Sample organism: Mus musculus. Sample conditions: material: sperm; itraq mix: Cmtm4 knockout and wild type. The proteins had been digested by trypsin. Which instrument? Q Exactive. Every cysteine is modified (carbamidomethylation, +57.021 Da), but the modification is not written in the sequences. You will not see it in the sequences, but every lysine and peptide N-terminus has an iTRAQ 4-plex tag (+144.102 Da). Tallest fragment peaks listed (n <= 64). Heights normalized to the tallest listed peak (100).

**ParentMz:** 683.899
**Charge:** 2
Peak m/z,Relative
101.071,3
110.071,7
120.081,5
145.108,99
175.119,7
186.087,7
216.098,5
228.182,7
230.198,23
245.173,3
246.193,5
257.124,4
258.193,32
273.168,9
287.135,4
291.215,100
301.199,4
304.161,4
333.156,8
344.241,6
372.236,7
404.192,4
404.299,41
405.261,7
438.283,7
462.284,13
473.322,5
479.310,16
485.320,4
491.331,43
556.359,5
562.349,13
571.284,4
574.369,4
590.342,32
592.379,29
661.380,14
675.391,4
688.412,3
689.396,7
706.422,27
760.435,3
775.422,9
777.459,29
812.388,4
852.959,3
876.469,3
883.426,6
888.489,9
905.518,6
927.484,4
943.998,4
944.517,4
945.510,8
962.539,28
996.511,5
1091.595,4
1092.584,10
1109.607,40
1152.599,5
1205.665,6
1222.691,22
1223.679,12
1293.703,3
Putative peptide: IFGQANTSLK, near certain
Modifications: only the fixed ones
Chemical formula: C56[13C]6H103N15[15N]2O17
Cleavages seen: 9 of 9
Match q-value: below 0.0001
Source protein: Long-chain-fatty-acid--CoA ligase 1 (Acsl1, P41216)
Position in protein: 378-387
Observed mass: 1365.783 Da
Interpreted peaks:
291.215: y1
404.299: y2
491.331: y3
592.379: y4
706.422: y5
777.459: y6
905.518: y7
962.539: y8
1109.607: y9
258.193: b1
405.261: b2
462.284: b3
590.342: b4
661.380: b5
775.422: b6
876.469: b7
473.322: y3-H2O
574.369: y4-H2O
688.412: y5-H2O
689.396: y5-NH3
760.435: y6-NH3
888.489: y7-NH3
945.510: y8-NH3
1091.595: y9-H2O
1092.584: y9-NH3
230.198: a1
562.349: a4
675.391: precursor-NH3^2+
186.087: int(GQ)
216.098: int(NT)
257.124: int(GQA)
287.135: int(ANT)
333.156: int(FGQ)
404.192: int(FGQA)
101.071: immonium Q
120.081: immonium F
145.108: tag ion